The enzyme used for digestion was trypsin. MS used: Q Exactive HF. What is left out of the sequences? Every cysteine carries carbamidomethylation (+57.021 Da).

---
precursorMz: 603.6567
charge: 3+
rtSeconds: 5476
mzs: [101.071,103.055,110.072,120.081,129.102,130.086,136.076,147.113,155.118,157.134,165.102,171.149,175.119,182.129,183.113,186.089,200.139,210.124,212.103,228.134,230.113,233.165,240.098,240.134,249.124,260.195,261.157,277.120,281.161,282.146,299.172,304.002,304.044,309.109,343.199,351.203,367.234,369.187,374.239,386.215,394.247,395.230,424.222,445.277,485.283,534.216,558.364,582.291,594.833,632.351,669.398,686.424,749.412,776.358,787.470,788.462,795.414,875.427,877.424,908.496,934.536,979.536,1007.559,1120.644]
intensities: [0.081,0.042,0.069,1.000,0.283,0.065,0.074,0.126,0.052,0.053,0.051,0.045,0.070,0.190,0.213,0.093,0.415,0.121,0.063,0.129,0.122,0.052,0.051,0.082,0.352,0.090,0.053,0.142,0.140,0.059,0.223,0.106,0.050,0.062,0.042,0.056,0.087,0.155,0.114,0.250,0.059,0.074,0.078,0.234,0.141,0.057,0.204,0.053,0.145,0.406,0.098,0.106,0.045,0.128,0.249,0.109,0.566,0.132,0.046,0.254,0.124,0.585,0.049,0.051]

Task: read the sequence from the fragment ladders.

Neutral precursor mass: 1807.948 Da, from m/z 603.6567 at charge 3+.

y series, read from the C-terminus, beginning at water plus a proton (19.018):
y1 147.113: +128.095 = K
y2 260.195: +113.082 = L/I
y3 374.239: +114.044 = N
y4 445.277: +71.038 = A
y5 558.364: +113.087 = L/I
y6 686.424: +128.060 = Q
y7 787.470: +101.046 = T
y8 934.536: +147.066 = F
From the final y ion to the full peptide (MH+): 874.42 = a gap, left open

Reading the b ions from the N-terminus, with a proton (1.007) as the start:
b2 277.120: +276.113 = a mass that would fit E + F
b4 534.216: +257.096 = a mass that would fit C(+57.02) + P, or E + Q
b6 776.358: +242.142 = a mass that would fit E + L/I, or K + N
b7 875.427: +99.069 = V

Combined: (276.113 Da)(257.096 Da)(242.142 Da)VFTQLANLK. These steps give only the mass of each gap. Each L may be isoleucine.

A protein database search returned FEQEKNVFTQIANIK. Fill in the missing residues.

FE accounts for the 276.113 gap (calc. 276.111).
QE accounts for the 257.096 gap (calc. 257.101).
KN accounts for the 242.142 gap (calc. 242.138).
Its calculated mass is 1807.947 Da, and the precursor gives 1807.948.

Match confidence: confident, 99%
Fragment matches: 120.081 imm. F, 249.124 a2, 129.102 y1-H2O, 787.470 y7, 445.277 y4, 299.172 internal-IAN, 558.364 y5, 277.120 b2, 875.427 b7, 776.358 b6, 147.113 y1, 934.536 y8, 374.239 y3, 686.424 y6, 669.398 y6-NH3, 260.195 y2, 101.071 imm. Q, 130.086 y1-NH3, 534.216 b4, 343.199 internal-TQI